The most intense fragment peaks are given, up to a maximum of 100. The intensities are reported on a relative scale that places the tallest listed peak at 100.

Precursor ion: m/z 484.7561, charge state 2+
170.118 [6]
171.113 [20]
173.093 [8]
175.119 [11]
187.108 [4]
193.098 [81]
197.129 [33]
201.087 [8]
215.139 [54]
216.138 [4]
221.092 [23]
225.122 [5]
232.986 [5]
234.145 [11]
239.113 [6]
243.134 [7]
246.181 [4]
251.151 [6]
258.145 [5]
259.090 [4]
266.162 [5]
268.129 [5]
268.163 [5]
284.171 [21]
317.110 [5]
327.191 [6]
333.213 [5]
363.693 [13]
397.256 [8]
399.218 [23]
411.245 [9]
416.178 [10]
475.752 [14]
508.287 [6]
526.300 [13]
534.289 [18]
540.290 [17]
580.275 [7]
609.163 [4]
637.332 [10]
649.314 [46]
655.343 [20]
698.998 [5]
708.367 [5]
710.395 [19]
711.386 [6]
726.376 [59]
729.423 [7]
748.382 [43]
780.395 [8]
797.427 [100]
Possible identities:
- EIAEELHK, 99%
PTMs: none
Elemental formula: C42H69N11O15
Calculated mass: 967.4975 Da
Bond coverage: 5 of 7
Organism: Aquifex aeolicus
Assigned peaks: 284.17: y2 +HK, 397.26: y3 +L, 526.30: y4 +E, 655.34: y5 +E, 726.38: y6 +A, 363.69: y6²⁺, 243.13: b2 +EI, 266.16: y2-H2O, 508.29: y4-H2O, 637.33: y5-H2O, 708.37: y6-H2O, 225.12: b2-H2O, 215.14: a2, 475.75: precursor-H2O²⁺
Likely interfering peptide: AVSGLEHVR (2+), giving 171.11: b2, 175.12: y1, 258.15: b3, 411.25: y3, 540.29: y4, 710.40: y6, 797.43: y7

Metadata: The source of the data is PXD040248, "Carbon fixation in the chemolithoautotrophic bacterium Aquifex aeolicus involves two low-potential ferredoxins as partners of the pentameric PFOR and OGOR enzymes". Material from Aquifex aeolicus was analysed. Shotgun proteomic profiling of the chemolithoautotrophic hyperthermophile Aquifex aeolicus grown on hydrogen, thiosulfate and CO2, to check which carbon fixation enzymes (reverse TCA cycle, putative Wood-Ljungdahl-like pathway) are produced. These two runs are duplicate total-protein extracts prepared with the S-Trap method; there is no experimental contrast. Experimental condition: strain: VF5; material: cells; medium: SME mineral medium with thiosulfate under H2/CO2; time: late exponential phase; extract: total protein extract (5% SDS), S-Trap digestion. The peptides come from proteins digested with trypsin. Precursors were fragmented using HCD; instrument: Q Exactive.